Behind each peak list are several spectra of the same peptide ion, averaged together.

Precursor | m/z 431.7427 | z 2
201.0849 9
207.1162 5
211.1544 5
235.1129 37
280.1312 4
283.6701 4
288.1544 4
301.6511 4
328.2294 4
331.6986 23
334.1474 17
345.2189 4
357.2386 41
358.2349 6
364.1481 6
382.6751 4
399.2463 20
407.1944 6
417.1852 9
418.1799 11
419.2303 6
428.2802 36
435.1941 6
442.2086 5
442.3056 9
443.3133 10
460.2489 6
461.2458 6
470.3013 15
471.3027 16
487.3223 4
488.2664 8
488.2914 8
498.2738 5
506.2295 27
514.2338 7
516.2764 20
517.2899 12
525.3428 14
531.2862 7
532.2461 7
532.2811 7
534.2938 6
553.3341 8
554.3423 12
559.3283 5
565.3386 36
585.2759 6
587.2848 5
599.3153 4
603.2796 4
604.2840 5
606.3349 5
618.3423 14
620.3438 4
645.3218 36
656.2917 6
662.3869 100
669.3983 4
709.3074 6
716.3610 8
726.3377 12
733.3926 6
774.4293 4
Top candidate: AEPHAPLK, probability 99%
Formula: C39H63N11O11
Monoisotopic mass: 861.4709 Da
Intensity explained: 41%
Backbone bonds with an ion: 6 of 7
Identified fragments: {"201.0849": "b2+", "235.1129": "PH internal", "331.6986": "y6++", "407.1944": "a4+", "417.1852": "b4-H2O+", "419.2303": "HAPL internal", "428.2802": "y4+", "435.1941": "b4+", "506.2295": "b5+", "565.3386": "y5+", "585.2759": "b6-H2O+", "603.2796": "b6+", "662.3869": "y6+", "716.3610": "b7+"}

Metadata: This sample is of Zea mays origin. Ions fragmented via CID.